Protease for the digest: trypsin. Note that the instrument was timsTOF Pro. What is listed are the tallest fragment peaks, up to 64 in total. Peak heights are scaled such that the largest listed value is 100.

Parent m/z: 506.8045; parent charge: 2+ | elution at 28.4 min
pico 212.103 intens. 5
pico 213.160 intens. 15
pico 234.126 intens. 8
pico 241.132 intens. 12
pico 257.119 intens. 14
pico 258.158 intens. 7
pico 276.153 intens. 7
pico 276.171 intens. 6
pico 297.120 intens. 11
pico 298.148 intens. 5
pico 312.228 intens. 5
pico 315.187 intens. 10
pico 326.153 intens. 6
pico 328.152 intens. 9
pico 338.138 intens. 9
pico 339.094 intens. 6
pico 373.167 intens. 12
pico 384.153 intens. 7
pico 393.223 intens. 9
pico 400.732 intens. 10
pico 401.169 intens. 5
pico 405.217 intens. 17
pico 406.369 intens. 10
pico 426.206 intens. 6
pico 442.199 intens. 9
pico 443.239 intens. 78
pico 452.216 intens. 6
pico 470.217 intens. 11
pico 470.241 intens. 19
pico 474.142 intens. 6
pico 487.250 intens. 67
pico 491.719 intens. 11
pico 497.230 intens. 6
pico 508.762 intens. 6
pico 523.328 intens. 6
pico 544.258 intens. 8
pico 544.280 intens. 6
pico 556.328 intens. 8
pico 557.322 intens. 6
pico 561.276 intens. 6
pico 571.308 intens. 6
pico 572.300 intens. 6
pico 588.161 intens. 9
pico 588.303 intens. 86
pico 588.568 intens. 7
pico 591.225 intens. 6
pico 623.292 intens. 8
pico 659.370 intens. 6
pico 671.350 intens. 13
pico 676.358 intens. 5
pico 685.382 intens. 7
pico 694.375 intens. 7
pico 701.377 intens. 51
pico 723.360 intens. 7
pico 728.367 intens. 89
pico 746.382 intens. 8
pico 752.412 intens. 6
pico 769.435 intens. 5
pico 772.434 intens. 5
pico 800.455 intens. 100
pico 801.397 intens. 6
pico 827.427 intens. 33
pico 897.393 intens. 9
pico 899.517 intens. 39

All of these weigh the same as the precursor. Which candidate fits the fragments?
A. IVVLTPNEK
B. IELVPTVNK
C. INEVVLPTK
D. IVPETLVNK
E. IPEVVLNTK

Result: A, IVVLTPNEK. b and y ion matches: 9 for A, 1 for B, 1 for C, 4 for D and 1 for E.

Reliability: 0.99
Interpreted peaks:
276.153 y2
487.250 y4
588.303 y5
701.377 y6
800.455 y7
400.732 y7++
899.517 y8
213.160 b2
312.228 b3
373.167 y3-NH3
470.217 y4-NH3
212.103 int PN